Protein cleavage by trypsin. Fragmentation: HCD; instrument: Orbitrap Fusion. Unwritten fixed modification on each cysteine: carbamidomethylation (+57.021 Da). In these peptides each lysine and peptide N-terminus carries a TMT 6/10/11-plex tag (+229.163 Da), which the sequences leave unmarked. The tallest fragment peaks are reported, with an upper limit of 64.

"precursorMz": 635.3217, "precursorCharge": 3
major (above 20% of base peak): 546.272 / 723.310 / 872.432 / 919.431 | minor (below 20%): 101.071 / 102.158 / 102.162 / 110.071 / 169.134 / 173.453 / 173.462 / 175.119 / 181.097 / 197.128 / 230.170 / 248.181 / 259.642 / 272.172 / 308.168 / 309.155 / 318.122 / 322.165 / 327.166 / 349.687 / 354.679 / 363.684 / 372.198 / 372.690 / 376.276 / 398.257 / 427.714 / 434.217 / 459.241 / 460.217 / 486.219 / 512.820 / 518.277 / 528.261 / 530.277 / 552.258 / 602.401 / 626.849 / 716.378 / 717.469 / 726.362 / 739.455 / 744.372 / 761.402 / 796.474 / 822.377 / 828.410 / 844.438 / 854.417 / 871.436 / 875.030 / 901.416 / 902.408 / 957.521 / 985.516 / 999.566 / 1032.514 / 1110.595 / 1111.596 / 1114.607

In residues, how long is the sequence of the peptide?
Its length is 15 residues.

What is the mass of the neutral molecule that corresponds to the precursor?
1902.943 Da = 3 × (m/z − 1.00728).

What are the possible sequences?
NDSPTQIPVSSDVCR
Assignment confidence: 90%
Competing matches: none in contention

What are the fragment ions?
{"101.071": "immonium Q", "169.134": "int. PV-CO", "175.119": "y1", "197.128": "int. PV", "230.170": "cleaved tag", "309.155": "int. PTQ-H2O", "318.122": "y2-NH3", "327.166": "int. PTQ", "434.217": "y3", "459.241": "b2", "460.217": "y8^2", "486.219": "int. PVSSD", "518.277": "a3", "528.261": "b3-H2O", "546.272": "b3", "716.378": "a5", "723.310": "y6", "726.362": "b5-H2O", "744.372": "b5", "822.377": "y7", "844.438": "a6", "854.417": "b6-H2O", "872.432": "b6", "901.416": "y8-H2O", "902.408": "y8-NH3", "919.431": "y8", "957.521": "a7", "985.516": "b7", "1032.514": "y9"}

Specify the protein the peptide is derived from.
TBC1 domain family member 15 (TBC1D15, Q8TC07), residues 673 to 687.

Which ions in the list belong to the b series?
b2, b3, b5, b6 and b7.